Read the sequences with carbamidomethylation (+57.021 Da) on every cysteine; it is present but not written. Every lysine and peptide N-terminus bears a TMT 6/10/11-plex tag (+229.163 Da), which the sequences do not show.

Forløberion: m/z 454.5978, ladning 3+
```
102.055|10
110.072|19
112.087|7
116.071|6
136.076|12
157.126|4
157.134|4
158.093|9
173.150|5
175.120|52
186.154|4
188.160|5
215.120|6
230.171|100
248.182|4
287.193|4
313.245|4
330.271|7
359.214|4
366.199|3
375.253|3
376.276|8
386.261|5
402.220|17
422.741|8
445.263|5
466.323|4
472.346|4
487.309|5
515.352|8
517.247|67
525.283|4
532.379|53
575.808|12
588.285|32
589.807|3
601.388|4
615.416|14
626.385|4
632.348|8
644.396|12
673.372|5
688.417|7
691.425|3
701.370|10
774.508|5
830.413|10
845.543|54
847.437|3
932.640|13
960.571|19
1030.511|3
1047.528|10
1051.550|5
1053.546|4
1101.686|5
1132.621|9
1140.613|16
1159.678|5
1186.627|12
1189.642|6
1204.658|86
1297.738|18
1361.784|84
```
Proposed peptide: GDDALEKR
Conf.: confident
Modified residues: only the fixed ones
Elemental formula: C52[13C]8H102N14[15N]2O19
Calculated monoisotopic mass: 1360.7716 Da
Precursor error: -0.0 ppm
Backbone bonds with an ion: 7 of 7
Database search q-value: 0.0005
Protein match: Phosphoserine aminotransferase (PSAT1, Q9Y617)
Residues: 312-319
Fragment assignments: 230.171 (tag ion) | 1361.784 (precursor) | 517.247 (b3) | 845.543 (y5) | 532.379 (y2) | 175.120 (y1) | 588.285 (b4) | 960.571 (y6) | 402.220 (b2) | 644.396 (y3-NH3) | 701.370 (b5) | 102.055 (E immonium) | 830.413 (b6) | 158.093 (y1-NH3) | 515.352 (y2-NH3) | 112.087 (R-NH3 immonium) | 774.508 (y4) | 673.372 (a5) | 287.193 (b1)

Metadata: The sample comes from Homo sapiens. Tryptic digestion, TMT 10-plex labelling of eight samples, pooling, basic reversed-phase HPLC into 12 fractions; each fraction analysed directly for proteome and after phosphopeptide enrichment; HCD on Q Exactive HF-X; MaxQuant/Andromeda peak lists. Experimental condition: strain: iPSC line with NKX2-1 GFP and SFTPC tdTomato reporters; material: iPSC-derived alveolar epithelial type 2 cells; genotype: doxycycline-inducible KRAS G12D in AAVS1; extract: whole proteome; tmt mix: doxycycline vs vehicle. Digestion was done with trypsin. The experiment used Q Exactive HF-X as its mass spectrometer. Charge deconvolution was applied to those fragments whose charge was readable.